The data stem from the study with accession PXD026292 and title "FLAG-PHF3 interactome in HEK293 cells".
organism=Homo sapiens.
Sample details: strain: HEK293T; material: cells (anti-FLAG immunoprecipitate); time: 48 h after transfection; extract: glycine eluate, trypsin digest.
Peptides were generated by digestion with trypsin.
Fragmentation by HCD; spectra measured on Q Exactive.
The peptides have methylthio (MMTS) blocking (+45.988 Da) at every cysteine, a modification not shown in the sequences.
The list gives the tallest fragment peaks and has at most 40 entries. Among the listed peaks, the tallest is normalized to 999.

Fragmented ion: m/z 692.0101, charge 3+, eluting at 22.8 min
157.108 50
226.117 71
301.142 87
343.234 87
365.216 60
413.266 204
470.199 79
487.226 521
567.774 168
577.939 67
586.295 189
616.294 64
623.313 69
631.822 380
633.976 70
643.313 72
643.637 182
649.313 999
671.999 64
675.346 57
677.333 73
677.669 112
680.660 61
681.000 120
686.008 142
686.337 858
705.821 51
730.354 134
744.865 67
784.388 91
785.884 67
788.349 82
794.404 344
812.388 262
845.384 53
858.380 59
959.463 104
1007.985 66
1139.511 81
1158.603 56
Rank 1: unidentified